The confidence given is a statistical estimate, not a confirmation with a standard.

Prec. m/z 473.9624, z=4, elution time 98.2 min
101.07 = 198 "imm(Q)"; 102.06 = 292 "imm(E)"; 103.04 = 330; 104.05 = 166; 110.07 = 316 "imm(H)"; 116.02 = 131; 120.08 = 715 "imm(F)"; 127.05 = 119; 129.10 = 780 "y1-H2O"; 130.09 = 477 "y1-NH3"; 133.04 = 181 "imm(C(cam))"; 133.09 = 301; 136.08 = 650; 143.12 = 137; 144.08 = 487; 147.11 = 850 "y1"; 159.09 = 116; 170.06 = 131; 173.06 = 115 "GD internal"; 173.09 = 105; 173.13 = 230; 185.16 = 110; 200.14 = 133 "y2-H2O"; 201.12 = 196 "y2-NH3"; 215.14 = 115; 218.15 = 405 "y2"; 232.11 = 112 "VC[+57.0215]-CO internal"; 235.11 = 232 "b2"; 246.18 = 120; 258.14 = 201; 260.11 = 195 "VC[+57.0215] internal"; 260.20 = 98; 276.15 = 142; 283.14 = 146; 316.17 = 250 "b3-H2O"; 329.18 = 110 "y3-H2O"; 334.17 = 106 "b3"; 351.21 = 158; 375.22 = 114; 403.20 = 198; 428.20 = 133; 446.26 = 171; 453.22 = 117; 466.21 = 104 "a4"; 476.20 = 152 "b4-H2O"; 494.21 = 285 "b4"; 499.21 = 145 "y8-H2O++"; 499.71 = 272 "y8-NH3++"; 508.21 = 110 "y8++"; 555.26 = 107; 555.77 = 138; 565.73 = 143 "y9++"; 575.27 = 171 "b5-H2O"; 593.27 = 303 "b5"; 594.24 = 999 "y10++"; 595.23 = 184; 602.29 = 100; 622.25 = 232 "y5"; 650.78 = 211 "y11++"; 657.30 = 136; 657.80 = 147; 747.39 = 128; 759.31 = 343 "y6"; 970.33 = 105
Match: FSVC[+57.0215]VLGDQQHC[+57.0215]DEAK
Estimated confidence: very strong
Competing matches: nothing close
Error: +0.6 ppm
Explained intensity: 61%
Protein: Large ribosomal subunit protein uL1 (RPL10A, P62906)
Location: 63-78
Observed mass: 1891.820 Da

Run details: organism=Homo sapiens. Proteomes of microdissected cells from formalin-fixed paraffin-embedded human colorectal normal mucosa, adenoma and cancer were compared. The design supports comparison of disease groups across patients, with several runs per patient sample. Sample conditions: material: colorectal tissue, microdissected cells (FFPE); clinical group: adenoma. The proteins had been digested by trypsin. Precursors were fragmented using HCD.